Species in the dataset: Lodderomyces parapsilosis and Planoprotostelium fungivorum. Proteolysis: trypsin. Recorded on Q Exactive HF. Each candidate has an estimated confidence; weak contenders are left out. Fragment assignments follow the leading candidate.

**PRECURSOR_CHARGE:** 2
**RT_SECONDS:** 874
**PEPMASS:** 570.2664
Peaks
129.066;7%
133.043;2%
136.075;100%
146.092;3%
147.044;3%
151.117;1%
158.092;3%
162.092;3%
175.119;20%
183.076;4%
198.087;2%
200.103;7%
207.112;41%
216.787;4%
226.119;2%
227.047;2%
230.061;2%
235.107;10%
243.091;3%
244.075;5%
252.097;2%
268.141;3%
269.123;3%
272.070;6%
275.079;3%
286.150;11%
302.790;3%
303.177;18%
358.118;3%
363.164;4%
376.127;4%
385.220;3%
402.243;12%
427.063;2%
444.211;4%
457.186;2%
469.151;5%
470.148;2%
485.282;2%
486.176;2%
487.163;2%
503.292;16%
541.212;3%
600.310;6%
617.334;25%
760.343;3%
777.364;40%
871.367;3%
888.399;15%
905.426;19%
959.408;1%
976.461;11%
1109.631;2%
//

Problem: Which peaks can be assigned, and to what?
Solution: 133.04: immonium C(cam) | 136.08: immonium Y | 158.09: y_1-NH3 | 175.12: y_1 | 200.10: internal-AQ | 207.11: a_2 | 235.11: b_2 | 275.08: internal-C[+57.0215]N | 286.15: y_2-NH3 | 303.18: y_2 | 358.12: internal-C[+57.0215]NT-H2O | 363.16: b_3 | 376.13: internal-C[+57.0215]NT | 385.22: y_3-NH3 | 402.24: y_3 | 444.21: y_7-H2O++ | 485.28: y_4-H2O | 503.29: y_4 | 600.31: y_5-NH3 | 617.33: y_5 | 760.34: y_6-NH3 | 777.36: y_6 | 888.40: y_7-NH3 | 905.43: y_7 | 976.46: y_8

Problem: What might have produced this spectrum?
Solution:
1. YAQC[+57.0215]NTVQR [confident, 99%]

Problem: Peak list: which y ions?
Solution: y1, y2, y3, y4, y5, y6, y7 and y8.

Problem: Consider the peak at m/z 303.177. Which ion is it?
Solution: m/z 303.177 corresponds to y_2, i.e. the last 2 residues (QR), charge 1+.